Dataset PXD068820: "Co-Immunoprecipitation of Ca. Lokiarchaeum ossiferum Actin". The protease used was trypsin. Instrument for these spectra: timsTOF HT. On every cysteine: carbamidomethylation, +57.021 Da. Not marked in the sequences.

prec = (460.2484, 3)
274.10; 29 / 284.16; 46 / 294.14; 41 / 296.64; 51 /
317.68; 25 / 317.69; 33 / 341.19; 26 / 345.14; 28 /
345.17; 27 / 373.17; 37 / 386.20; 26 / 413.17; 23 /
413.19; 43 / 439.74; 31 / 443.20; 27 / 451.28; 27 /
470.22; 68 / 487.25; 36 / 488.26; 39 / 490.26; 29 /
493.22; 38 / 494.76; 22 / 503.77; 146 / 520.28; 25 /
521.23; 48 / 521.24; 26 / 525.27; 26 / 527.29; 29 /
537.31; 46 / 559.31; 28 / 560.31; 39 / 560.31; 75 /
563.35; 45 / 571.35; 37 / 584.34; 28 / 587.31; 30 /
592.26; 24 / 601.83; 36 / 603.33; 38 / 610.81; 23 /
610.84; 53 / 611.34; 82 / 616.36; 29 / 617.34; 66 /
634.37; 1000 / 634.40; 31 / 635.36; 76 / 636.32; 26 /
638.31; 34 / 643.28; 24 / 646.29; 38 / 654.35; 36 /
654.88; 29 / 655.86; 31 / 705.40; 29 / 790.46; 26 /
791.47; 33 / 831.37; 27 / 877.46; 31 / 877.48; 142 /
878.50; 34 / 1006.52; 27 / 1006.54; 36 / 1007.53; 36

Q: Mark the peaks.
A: 537.31 y4; 634.37 y5 +P; 317.69 y5++; 790.46 y7 +GV; 877.48 y8 +S; 1006.54 y9 +E; 503.77 y9++; 560.31 y10++ +L; 610.84 y11++ +T; 654.35 y12++ +S; 520.28 y4-NH3; 616.36 y5-H2O; 617.34 y5-NH3; 494.76 y9-H2O++; 601.83 y11-H2O++; 373.17 internal ESGV; 488.26 internal PSRF

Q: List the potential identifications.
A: ASTLESGVPSRFK, probability 99%